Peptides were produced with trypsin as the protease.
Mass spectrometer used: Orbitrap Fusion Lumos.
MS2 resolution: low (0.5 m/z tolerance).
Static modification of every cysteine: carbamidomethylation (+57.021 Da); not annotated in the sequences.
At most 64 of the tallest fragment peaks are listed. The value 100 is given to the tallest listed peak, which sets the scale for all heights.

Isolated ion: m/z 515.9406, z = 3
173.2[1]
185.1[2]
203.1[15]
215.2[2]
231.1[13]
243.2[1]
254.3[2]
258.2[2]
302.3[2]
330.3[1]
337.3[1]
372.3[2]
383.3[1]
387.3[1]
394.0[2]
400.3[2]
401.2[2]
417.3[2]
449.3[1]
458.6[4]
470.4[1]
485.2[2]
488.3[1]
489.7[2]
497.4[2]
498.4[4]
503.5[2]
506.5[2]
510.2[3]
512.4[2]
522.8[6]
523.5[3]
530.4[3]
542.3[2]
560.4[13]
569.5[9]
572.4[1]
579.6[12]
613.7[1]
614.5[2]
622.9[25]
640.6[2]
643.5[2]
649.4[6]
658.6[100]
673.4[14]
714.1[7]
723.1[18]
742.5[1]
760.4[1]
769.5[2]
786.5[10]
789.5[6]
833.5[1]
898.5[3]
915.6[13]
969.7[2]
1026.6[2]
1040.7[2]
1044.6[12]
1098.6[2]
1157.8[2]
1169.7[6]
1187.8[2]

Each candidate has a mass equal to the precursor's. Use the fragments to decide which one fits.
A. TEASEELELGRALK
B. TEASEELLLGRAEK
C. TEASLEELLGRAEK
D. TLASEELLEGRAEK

Choice C, TEASLEELLGRAEK. Per candidate, the matched b and y ions number 11 for A, 14 for B, 18 for C and 9 for D.

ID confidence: near certain, 99%
Identified fragments:
560.4  y5
673.4  y6
786.5  y7
915.6  y8
458.6  y8 2+
1044.6  y9
1157.8  y10
579.6  y10 2+
622.9  y11 2+
658.6  y12 2+
723.1  y13 2+
231.1  b2
302.3  b3
760.4  b7
898.5  y8-NH3
649.4  y12-H2O 2+
714.1  y13-H2O 2+
203.1  a2
510.2  parent-H2O 3+